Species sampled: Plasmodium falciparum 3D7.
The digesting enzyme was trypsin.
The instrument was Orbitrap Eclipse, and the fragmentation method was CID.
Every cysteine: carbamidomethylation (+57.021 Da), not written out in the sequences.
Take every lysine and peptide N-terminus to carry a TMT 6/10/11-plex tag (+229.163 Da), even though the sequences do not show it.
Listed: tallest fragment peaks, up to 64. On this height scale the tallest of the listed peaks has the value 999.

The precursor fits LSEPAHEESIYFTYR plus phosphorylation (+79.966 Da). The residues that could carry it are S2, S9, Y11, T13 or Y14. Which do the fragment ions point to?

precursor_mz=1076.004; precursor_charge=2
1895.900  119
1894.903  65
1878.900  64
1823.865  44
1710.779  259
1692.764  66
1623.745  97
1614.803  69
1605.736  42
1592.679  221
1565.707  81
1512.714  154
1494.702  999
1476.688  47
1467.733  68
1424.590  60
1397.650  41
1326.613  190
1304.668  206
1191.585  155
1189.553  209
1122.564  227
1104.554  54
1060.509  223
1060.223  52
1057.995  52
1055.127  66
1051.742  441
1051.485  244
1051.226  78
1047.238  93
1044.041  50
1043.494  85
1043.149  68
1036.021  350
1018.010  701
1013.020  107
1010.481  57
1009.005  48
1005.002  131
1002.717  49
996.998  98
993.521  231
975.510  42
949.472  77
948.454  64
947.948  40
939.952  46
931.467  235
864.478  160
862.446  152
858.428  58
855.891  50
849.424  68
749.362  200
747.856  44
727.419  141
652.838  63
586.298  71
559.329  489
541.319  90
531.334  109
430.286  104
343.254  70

The fragment evidence, y5 at 749.362 and y6 at 862.446, agrees with S9 but not with Y11. There is a fit between y5 at 749.362, y6 at 862.446 and b11 at 1565.707 and S9, and none between y5 at 749.362, y6 at 862.446 and b11 at 1565.707 and T13. The observation of y5 at 749.362, y6 at 862.446 and b11 at 1565.707 is consistent with S9 and inconsistent with Y14. The modification is assigned to S9: LSEPAHEES[Phospho]IYFTYR.

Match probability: 99%
Peak labels:
343.254 b1
430.286 b2
531.334 a3
541.319 b3-H2O
559.329 b3
586.298 y4
652.838 b10-H3PO4++
727.419 b5
747.856 y12-H3PO4++
749.362 y5
855.891 y14-H3PO4++
858.428 b13-H3PO4++
862.446 y6
864.478 b6
931.467 y7-H3PO4
939.952 b14-H3PO4++
975.510 b7-H2O
993.521 b7
1060.509 y8-H3PO4
1104.554 b8-H2O
1122.564 b8
1189.553 y9-H3PO4
1191.585 b9-H3PO4
1304.668 b10-H3PO4
1326.613 y10-H3PO4
1397.650 y11-H3PO4
1424.590 y10
1467.733 b11-H3PO4
1494.702 y12-H3PO4
1565.707 b11
1592.679 y12
1614.803 b12-H3PO4
1623.745 y13-H3PO4
1710.779 y14-H3PO4
1878.900 b14-H3PO4